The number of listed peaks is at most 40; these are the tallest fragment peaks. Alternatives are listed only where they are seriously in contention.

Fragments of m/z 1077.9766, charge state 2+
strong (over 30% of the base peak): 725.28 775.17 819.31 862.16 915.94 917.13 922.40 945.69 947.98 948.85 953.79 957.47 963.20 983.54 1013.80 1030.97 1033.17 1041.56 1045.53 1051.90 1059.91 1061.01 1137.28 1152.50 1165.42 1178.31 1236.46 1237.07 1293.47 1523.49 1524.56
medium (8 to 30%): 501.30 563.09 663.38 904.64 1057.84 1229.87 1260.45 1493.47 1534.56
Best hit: EC(+57.02)NDLTEENQFIVDDVSK [fairly confident, 90%]
Modified residues: carbamidomethylation on C2
Chemical formula: C89H139N23O37S
Theoretical neutral mass: 2153.9423 Da
Precursor mass error: -1.7 ppm
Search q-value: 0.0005
From protein: Dynein light chain (PIBRA_LOCUS4683, A0A9P0XAC2)
Location: 5-22
Precursor neutral mass: 2153.939 Da
Order not shown by the fragments: E1-L5, T6-E7, E8-Q10, D14-K18
Fragment matches:
- 563.09: y5
- 775.17: y7
- 922.40: y8
- 1293.47: y11
- 1523.49: y13
- 862.16: b7
- 1493.47: b12
- 1524.56: y13 isotope

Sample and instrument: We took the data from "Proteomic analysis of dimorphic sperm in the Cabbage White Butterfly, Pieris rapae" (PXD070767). organism=Pieris rapae rapae. Conditions of this sample: health: wild-caught adult male. Digested with trypsin. Instrument: Orbitrap Fusion Lumos, CID. The fragment scans are low resolution (about ±0.5 m/z).